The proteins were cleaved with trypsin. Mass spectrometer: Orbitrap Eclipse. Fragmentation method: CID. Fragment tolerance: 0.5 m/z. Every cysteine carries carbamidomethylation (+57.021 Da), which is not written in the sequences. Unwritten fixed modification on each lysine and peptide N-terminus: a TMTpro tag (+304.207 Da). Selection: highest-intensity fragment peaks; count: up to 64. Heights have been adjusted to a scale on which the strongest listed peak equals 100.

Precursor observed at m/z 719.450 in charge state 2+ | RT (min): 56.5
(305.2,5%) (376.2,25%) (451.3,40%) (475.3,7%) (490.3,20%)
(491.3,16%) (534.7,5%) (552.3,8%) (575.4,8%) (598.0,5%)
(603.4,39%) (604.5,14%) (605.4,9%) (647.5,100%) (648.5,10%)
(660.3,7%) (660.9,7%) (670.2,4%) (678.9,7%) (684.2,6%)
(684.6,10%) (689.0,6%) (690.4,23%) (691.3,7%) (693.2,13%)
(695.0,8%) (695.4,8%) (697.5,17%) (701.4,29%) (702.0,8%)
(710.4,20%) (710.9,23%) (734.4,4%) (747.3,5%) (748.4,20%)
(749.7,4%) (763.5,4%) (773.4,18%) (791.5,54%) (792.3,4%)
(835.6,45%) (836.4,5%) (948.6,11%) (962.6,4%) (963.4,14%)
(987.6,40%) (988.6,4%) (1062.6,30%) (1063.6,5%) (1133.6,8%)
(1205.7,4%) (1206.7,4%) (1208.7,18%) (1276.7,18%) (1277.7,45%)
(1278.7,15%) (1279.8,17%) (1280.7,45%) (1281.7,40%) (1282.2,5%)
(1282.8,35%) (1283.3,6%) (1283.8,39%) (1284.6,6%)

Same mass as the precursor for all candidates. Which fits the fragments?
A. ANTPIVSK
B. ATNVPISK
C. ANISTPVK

C (ANISTPVK).

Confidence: 0.99
Fragment ions: [(451.3, "y1"), (647.5, "y3"), (748.4, "y4"), (835.6, "y5"), (948.6, "y6"), (1062.6, "y7"), (376.2, "b1"), (490.3, "b2"), (603.4, "b3"), (690.4, "b4"), (791.5, "b5"), (987.6, "b7"), (773.4, "b5-H2O"), (575.4, "a3"), (763.5, "a5"), (710.4, "precursor-H2O 2+"), (604.5, "b3 iso1"), (648.5, "y3 iso1"), (691.3, "b4 iso1"), (792.3, "b5 iso1"), (836.4, "y5 iso1"), (988.6, "b7 iso1"), (1063.6, "y7 iso1")]